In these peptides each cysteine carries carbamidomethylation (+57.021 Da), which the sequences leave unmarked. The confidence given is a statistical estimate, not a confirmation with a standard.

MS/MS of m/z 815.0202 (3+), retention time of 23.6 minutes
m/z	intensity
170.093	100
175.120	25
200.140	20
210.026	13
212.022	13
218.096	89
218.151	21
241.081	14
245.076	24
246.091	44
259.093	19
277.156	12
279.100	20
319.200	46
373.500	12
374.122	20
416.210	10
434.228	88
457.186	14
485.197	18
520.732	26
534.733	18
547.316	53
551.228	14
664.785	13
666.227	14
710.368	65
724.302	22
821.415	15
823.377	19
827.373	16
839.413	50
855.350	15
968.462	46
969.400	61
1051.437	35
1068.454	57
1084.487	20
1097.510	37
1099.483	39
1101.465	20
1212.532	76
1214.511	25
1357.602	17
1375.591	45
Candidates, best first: {"NMTQNHENVYDEEEYIDTAK": "confident, 99%"}
Mods: none
Calculated mass: 2442.0281 Da
Cleavages seen: 13 of 19
Precursor neutral mass: 2442.039 Da
Residues whose order the peaks leave open: N1-M2, T3-E7, A19-K20
Peak annotations:
y2-H2O	200.140
a2	218.096
y2	218.151
int EE-H2O	241.081
int DE	245.076
b2	246.091
int EE	259.093
int YI	277.156
int YD	279.100
y3	319.200
int DEE	374.122
y4-H2O	416.210
y4	434.228
b4-H2O	457.186
b8++	485.197
b9++	534.733
y5	547.316
y6	710.368
y7-H2O	821.415
y7	839.413
b7	855.350
y8	968.462
b8	969.400
b9-NH3	1051.437
b9	1068.454
y9	1097.510
y18++	1099.483
y10	1212.532
b10-NH3	1214.511
y11-H2O	1357.602
y11	1375.591

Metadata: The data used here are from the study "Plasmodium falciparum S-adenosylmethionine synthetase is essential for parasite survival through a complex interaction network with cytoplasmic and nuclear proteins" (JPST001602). The sample: organism: Plasmodium falciparum; strain: NF54; extract: streptavidin pull-down of biotinylated proteins; method: nanoLC-MS/MS Orbitrap Exploris 480 DDA positive mode. Enzymatic digestion was performed using trypsin. Dissociation method: HCD.